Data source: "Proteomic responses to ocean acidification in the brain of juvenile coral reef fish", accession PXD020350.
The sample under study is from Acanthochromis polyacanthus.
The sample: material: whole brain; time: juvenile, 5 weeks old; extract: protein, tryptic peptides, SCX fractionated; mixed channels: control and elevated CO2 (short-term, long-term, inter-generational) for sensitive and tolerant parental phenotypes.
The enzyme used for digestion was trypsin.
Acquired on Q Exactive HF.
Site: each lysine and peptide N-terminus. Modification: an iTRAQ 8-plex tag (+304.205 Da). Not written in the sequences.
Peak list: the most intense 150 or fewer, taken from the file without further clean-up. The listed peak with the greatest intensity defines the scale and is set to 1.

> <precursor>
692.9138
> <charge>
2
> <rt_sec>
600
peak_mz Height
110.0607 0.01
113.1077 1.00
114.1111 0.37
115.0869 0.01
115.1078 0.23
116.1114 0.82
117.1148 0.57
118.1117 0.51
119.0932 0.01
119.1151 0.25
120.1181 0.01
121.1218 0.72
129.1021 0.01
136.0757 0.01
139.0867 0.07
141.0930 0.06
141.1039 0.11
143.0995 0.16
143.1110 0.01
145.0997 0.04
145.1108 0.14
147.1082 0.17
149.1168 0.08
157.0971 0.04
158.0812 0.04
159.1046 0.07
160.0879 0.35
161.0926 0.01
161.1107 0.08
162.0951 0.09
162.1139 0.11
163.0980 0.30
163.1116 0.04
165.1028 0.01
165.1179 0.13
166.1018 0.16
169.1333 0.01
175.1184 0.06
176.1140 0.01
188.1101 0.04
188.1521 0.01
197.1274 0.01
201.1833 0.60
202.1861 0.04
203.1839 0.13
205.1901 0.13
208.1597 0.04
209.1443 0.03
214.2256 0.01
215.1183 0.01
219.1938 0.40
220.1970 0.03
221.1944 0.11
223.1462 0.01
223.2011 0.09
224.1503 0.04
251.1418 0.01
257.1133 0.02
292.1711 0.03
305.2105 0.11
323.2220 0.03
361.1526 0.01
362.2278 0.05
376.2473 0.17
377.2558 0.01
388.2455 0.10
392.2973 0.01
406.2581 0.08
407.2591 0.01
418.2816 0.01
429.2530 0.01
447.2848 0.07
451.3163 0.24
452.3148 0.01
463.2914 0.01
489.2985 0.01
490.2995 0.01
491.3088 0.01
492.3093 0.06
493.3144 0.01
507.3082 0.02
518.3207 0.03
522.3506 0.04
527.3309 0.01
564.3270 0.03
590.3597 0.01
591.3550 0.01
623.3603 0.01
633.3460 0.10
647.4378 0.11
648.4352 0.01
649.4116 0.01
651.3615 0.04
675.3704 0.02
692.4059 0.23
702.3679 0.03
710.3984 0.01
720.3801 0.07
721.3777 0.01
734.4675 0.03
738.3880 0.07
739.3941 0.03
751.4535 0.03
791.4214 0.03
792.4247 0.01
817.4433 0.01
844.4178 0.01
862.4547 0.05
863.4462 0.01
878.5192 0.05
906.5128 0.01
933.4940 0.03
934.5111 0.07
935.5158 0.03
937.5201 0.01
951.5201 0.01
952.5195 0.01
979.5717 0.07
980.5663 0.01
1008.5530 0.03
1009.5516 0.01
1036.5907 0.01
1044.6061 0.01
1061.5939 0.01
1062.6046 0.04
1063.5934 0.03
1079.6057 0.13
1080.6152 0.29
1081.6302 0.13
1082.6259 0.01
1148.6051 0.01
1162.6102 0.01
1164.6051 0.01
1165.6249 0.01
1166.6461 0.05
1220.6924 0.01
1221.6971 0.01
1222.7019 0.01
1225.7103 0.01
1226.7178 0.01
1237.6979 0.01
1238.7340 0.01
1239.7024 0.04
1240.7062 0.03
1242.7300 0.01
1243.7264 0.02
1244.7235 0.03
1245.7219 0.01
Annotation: 113.1077 (tag reporter), 116.1114 (tag reporter), 121.1218 (tag reporter), 117.1148 (tag reporter), 118.1117 (tag reporter), 114.1111 (tag reporter), 119.1151 (tag reporter), 451.3163 (y1), 115.1078 (tag reporter), 647.4378 (y3), 305.2105 (cleaved tag), 633.3460 (b4-H2O), 406.2581 (b1), 720.3801 (b5-H2O), 979.5717 (y7), 934.5111 (b7), 738.3880 (b5), 878.5192 (y6), 651.3615 (b4), 564.3270 (b3), 739.3941 (b5 13C), 935.5158 (b7 13C), 734.4675 (y4), 507.3082 (b2), 721.3777 (b5-H2O 13C), 906.5128 (a7), 489.2985 (b2-H2O), 980.5663 (y7 13C), 120.1181 (tag reporter), 623.3603 (a4), 648.4352 (y3 13C), 710.3984 (a5), 407.2591 (b1 13C)
Candidate: TTGSSPVK (confidence 90%)
Modified residues: only the fixed ones; Theoretical neutral mass: 1383.8183 Da; Precursor error: -3.8 ppm; Intensity explained: 47%; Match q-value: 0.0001; Protein match: Si:ch211-137a8.4 (A0A3Q1GQ58); Position in protein: 590-597; Residues the ladder does not order: P6-V7
Probable co-eluting peptide: AAADSAAAK (2+, m/z 692.40): 447.2848 (b2), 518.3207 (b3), 522.3506 (y2), 751.4535 (y5), 791.4214 (b6), 862.4547 (b7), 933.4940 (b8), 937.5201 (y7), 1008.5530 (y8)